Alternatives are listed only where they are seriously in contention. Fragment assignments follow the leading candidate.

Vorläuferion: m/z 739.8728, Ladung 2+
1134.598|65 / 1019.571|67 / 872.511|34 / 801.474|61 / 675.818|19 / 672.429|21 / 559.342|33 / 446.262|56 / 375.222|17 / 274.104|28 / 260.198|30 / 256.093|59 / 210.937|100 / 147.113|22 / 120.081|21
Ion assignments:
ion	m/z
y1 +K	147.113
y2 +L	260.198
y3 +D	375.222
y4 +A	446.262
y5 +L	559.342
y6 +I	672.429
y7 +E	801.474
y8 +A	872.511
y9 +F	1019.571
y10 +D	1134.598
b3 +GDT	274.104
b3-H2O	256.093
imm. F	120.081
What it could be: {"GDTADFAEILADLK": "confident"}
PTMs: none
Monoisotopic mass: 1477.7300 Da
Precursor error: +0.7 ppm
Explained intensity: 81%
Backbone bonds with an ion: 11 of 13
Protein's organism: Brucella abortus
Neutral mass: 1477.731 Da
Order not shown by the fragments: G1-T3

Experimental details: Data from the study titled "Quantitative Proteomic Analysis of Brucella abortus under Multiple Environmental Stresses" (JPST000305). Sample species: Brucella abortus. Experimental condition: strain: 104-M; material: cells. Proteins were digested with trypsin. MS/MS acquired on Q Exactive.